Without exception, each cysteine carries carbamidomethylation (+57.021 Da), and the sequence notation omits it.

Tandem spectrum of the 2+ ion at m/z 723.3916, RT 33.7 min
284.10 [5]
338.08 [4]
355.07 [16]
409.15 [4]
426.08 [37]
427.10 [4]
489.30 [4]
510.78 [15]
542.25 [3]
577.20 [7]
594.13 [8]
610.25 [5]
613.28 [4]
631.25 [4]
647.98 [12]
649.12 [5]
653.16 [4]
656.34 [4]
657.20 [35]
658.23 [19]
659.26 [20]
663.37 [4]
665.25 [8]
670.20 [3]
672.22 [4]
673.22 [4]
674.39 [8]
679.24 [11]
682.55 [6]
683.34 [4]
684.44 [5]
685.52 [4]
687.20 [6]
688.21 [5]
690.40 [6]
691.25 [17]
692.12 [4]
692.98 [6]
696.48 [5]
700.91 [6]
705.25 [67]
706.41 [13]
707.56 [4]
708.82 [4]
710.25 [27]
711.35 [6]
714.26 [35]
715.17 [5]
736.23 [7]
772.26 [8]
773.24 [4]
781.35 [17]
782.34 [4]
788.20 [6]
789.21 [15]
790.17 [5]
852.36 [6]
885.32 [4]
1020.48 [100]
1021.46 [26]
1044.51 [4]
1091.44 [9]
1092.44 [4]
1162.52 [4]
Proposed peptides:
* (+26)-QEAAPAAAPAPAAGVK (confidence 0.85)
* another sequence or form (confidence 0.15)
Modifications: an acetaldehyde adduct on the N-terminus
Calculated monoisotopic mass: 1444.7674 Da
Precursor mass error: +0.8 ppm
Explained intensity: 50%
Bond coverage: 8 of 15
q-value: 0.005
Protein: Dihydrolipoyllysine-residue acetyltransferase component of pyruvate dehydrogenase complex (aceF, P06959)
Protein's organism: Escherichia coli
Stretches of unproven order: Q1-E2, P5-A6, P11-K16
Interpreted peaks:
m/z 1020.48: y12
m/z 426.08: b4
m/z 714.26: precursor-H2O^2
m/z 710.25: y8
m/z 1021.46: y12 isotope
m/z 781.35: y9
m/z 355.07: b3
m/z 510.78: y12^2
m/z 1091.44: y13
m/z 594.13: b6
m/z 665.25: b7
m/z 736.23: b8
m/z 577.20: b6-NH3
m/z 711.35: y8 isotope
m/z 852.36: y10
m/z 284.10: b2
m/z 338.08: b3-NH3
m/z 1162.52: y14
m/z 782.34: y9 isotope
m/z 613.28: y7
m/z 409.15: b4-NH3
m/z 1092.44: y13 isotope
m/z 542.25: y6

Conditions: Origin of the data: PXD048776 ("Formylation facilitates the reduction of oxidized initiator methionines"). Organism: Escherichia coli. The study asks how formylation or acetylation of initiator methionines affects their oxidation and their enzymatic reduction by methionine sulfoxide reductases. These two runs appear to be in vitro assays of a formylated MobB N-terminal substrate reduced by MsrA or by MsrB. The sample: method: C18 nanoLC, Orbitrap Fusion Lumos, positive mode, DDA CID. Protease used: trypsin. Precursor fragmentation: CID. Low-resolution MS/MS; allow 0.5 m/z on fragment masses.